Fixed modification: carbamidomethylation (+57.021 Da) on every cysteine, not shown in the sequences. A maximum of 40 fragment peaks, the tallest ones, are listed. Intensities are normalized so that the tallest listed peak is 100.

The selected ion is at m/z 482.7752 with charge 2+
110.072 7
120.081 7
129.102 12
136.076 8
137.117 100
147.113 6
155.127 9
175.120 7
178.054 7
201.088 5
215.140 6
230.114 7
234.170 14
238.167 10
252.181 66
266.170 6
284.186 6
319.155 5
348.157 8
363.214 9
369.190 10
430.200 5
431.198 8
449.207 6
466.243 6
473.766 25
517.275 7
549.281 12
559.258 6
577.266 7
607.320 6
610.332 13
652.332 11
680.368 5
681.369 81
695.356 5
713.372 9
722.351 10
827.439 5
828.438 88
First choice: K[Label:13C(6)15N(2)]FAETQPK[Label:13C(6)15N(2)]
Assignment confidence: 99%
PTMs: a heavy SILAC label on K1 and a heavy SILAC label on K8
Cleavages seen: 5 of 7
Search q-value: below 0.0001
From protein: Elongation factor 1-gamma (EEF1G, P26641)
Species: Homo sapiens
Measured neutral mass: 963.536 Da
Annotation: 137.117 y1-H2O, 828.438 y7, 681.369 y6, 252.181 y2, 234.170 y2-H2O, 610.332 y5, 363.214 y3-NH3, 713.372 b6, 155.127 y1, 348.157 FAE internal, 230.114 TQ internal, 120.081 imm F, 449.207 FAET internal, 284.186 b2, 201.088 AE internal

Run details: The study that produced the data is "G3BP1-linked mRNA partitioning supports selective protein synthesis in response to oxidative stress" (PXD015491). Origin (species): Homo sapiens. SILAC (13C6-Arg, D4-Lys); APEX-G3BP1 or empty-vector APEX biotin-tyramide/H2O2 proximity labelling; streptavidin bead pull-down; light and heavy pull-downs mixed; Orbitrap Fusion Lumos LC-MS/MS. Sample details: strain: PC-3; material: cells; extract: streptavidin pull-down of APEX-biotinylated proteins; silac mix: light empty-vector APEX control and heavy APEX-G3BP1. enzyme=trypsin. Instrument: Orbitrap Fusion Lumos, HCD.